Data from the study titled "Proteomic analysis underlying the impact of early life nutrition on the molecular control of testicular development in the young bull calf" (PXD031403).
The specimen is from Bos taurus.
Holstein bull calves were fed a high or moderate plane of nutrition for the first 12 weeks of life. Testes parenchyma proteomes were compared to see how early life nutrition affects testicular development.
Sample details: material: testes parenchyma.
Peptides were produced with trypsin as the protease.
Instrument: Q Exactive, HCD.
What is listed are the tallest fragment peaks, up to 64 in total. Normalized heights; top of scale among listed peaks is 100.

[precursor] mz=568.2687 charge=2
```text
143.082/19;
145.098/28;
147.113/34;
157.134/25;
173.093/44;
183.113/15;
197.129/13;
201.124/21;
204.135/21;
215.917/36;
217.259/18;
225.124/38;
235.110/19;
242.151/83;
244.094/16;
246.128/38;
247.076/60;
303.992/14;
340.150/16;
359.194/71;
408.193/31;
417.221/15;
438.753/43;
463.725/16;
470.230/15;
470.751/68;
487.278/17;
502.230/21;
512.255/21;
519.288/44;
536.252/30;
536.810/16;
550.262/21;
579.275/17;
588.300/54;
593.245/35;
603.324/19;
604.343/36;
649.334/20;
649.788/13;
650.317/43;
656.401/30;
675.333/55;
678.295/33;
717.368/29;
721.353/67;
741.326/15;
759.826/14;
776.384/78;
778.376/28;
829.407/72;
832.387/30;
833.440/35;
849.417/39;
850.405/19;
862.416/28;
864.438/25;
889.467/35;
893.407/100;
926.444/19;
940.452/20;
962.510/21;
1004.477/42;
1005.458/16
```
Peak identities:
  147.11 y1
  247.08 b2
  588.30 y5
  675.33 y6
  776.38 y7
  889.47 y8
Plausible peptides:
- MDITSPEQSK [0.99]
Elemental formula: C46H78N12O19S; Calculated monoisotopic mass: 1134.5227 Da; Bond coverage: 5 of 9; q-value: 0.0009; Neutral mass: 1134.523 Da; Order taken from the database: M1-D2, P6-S9
Another precursor seems to contribute: TAIQAAGYPDK/2 at m/z 567.80, with b2 173.09, y3 359.19, y6 650.32, y7 721.35, y8 849.42